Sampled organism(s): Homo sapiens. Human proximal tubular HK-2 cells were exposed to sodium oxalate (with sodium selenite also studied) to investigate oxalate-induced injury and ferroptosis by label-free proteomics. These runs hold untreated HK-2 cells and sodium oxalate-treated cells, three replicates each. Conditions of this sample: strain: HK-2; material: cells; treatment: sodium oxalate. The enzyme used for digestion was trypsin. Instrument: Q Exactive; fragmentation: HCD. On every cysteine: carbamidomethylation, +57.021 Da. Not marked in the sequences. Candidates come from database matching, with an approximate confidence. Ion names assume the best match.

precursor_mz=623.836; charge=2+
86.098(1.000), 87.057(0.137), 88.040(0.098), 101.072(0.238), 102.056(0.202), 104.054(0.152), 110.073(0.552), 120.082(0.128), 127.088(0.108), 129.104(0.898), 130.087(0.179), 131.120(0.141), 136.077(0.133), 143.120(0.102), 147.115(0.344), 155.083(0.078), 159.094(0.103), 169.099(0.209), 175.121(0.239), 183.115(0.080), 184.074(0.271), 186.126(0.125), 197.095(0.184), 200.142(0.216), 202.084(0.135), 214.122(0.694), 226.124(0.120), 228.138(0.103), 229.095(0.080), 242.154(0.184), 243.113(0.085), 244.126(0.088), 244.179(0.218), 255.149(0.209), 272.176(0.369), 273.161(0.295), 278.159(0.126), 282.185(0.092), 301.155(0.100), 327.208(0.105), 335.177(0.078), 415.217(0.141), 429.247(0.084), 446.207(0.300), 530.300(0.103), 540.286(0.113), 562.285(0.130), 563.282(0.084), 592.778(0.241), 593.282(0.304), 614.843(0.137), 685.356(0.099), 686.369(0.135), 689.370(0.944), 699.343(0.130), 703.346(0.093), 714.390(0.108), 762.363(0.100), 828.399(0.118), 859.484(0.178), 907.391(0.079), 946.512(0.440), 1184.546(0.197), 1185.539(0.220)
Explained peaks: 86.098: imm. L/I, 101.072: imm. Q, 129.104: y1-H2O, 130.087: y1-NH3, 136.077: imm. Y, 147.115: y1, 184.074: b3-H2O, 202.084: b3, 273.161: a4, 301.155: b4, 429.247: y4, 446.207: int PYGQ, 540.286: b7-H2O, 689.370: y6, 859.484: y8, 946.512: y9
Proposed peptides:
  GSGVSGIPYGQPK (prob. 0.99)
Modified residues: none | Formula: C55H87N15O18 | Calculated mass: 1245.6354 Da | Matched intensity: 42% | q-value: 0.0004 | From protein: Sialidase-1 (NEU1, Q99519) | Residues: 243-255 | Observed mass: 1245.657 Da | Residues whose order the peaks leave open: G1-G3, G6-I7, P8-Y9, G10-P12